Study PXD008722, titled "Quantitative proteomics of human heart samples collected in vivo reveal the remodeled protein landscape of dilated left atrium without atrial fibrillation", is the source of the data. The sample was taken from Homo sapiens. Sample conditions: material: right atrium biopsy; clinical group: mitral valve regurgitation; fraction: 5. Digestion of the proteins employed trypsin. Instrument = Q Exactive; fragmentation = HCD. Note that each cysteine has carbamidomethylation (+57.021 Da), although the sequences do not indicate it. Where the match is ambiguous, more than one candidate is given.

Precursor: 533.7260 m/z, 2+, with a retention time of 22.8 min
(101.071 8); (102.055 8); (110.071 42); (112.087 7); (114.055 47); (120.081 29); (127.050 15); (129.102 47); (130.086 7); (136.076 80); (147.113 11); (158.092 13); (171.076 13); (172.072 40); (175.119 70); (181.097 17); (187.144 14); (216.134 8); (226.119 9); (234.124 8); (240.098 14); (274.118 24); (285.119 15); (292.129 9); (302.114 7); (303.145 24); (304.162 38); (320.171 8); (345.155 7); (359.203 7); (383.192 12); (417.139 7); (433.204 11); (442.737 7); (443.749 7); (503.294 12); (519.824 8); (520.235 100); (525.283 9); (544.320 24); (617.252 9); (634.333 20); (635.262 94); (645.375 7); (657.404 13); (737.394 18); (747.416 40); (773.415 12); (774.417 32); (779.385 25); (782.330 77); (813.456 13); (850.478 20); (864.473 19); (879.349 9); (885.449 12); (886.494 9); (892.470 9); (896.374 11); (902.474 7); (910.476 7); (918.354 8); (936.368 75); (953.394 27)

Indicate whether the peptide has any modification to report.
Yes, list acetylation on the N-terminus.

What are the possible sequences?
[+42.0106]-AGNFDSEER
Certainty: 99%
Lower-ranked matches: n/a

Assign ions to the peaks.
102.055 (immonium E), 112.087 (immonium R-NH3), 114.055 (b1), 120.081 (immonium F), 158.092 (y1-NH3), 171.076 (b2), 172.072 (GN internal), 175.119 (y1), 285.119 (b3), 304.162 (y2), 433.204 (y3), 520.235 (y4), 617.252 (y5-H2O), 635.262 (y5), 782.330 (y6), 879.349 (y7-NH3), 896.374 (y7), 936.368 (y8-NH3), 953.394 (y8)

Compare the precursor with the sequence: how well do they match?
theoretical_mz=533.7254; error=+1.1 ppm.

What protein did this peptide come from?
Adapter molecule crk (CRK, P46108), residues 2 to 10.